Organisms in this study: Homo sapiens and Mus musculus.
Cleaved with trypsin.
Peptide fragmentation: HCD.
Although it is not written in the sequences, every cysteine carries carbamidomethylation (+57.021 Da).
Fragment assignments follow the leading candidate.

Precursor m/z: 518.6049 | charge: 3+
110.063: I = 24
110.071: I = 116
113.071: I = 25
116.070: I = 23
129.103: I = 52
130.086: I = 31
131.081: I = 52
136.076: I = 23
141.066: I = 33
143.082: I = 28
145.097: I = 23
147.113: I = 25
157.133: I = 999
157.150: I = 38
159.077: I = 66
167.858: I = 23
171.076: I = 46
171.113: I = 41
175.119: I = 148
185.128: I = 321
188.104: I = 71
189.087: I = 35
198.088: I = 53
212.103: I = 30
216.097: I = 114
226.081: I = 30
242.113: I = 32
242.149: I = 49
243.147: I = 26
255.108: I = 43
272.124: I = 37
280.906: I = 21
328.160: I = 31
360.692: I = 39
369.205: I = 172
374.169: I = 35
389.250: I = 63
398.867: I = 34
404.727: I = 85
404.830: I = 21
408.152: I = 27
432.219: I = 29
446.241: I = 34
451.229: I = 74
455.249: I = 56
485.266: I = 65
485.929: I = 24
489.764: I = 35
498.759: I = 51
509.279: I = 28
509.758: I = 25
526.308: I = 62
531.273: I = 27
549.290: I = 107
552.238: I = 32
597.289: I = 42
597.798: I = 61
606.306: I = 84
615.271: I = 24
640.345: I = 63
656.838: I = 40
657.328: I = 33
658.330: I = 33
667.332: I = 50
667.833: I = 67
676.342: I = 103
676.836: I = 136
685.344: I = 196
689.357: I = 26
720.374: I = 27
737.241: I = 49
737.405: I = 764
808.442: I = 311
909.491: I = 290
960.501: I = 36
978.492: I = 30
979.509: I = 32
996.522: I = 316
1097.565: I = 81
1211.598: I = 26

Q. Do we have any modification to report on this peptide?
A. None.

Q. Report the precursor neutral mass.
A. 1552.793 Da. Working: subtract the proton mass 1.00728 from the m/z, then multiply by 3.

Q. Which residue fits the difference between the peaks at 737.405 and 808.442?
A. The separation is 71.037, consistent with alanine (A) at residue mass 71.037.

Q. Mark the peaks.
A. imm. H at 110.071 | int(GT-CO) at 131.081 | int(GT-H2O) at 141.066 | a2 at 157.133 | int(GT) at 159.077 | int(TS-H2O) at 171.076 | int(LG) at 171.113 | y1 at 175.119 | b2 at 185.128 | int(TN-CO) at 188.104 | int(TS) at 189.087 | int(TN-H2O) at 198.088 | int(PN) at 212.103 | int(TN) at 216.097 | b3 at 242.149 | y6-NH3++ at 360.692 | y6++ at 369.205 | int(GTNT) at 374.169 | y3 at 389.250 | y7++ at 404.727 | y8-H2O++ at 446.241 | y8++ at 455.249 | y9-H2O++ at 489.764 | y9++ at 498.759 | y4-NH3 at 509.279 | y4 at 526.308 | y10++ at 549.290 | y11-NH3++ at 597.798 | y11++ at 606.306 | y5 at 640.345 | y12++ at 656.838 | y13-H2O++ at 676.342 | y13-NH3++ at 676.836 | y13++ at 685.344 | y6-NH3 at 720.374 | y6 at 737.405 | y7 at 808.442 | y8 at 909.491 | y9 at 996.522 | y10 at 1097.565 | y11 at 1211.598

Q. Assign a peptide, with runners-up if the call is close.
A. ALGTNTSTAPNHTLR
Probability correct: 0.99
Close rivals: -